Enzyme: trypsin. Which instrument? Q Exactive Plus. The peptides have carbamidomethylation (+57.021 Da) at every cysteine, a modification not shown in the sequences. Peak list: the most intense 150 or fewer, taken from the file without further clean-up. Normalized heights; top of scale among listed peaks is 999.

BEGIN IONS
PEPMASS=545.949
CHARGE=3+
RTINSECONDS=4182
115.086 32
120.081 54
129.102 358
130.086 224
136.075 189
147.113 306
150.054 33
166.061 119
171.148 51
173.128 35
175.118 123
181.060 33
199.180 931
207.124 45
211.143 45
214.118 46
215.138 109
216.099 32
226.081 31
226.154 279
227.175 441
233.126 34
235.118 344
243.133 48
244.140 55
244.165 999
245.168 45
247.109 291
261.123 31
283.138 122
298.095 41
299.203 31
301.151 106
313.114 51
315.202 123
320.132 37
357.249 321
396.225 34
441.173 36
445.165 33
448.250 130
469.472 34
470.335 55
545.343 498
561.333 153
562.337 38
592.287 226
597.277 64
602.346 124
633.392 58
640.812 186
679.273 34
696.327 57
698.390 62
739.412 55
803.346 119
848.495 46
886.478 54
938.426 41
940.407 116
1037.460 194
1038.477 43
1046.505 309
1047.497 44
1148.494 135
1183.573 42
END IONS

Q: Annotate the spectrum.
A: 120.081 = imm. F, 129.102 = y1-H2O+, 130.086 = y1-NH3+, 147.113 = y1+, 199.180 = a2+, 207.124 = internal-PH-CO, 215.138 = internal-LE-CO, 226.154 = y2-H2O+, 227.175 = b2+, 235.118 = internal-PH, 243.133 = internal-LE, 244.165 = y2+, 245.168 = y2+ M+1, 298.095 = internal-HC, 315.202 = y3+, 445.165 = internal-HCF, 592.287 = y10++, 602.346 = y6+, 640.812 = y11++, 679.273 = internal-PHCFH, 696.327 = y12-H2O++, 739.412 = y7+, 886.478 = y8+, 1046.505 = y9+, 1183.573 = y10+

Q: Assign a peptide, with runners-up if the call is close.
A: LLEPHCFHSSLAPK, probability 99%

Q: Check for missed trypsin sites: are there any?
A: Zero missed sites.

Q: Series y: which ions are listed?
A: y1, y2, y3, y6, y7, y8, y9, y10 and y11.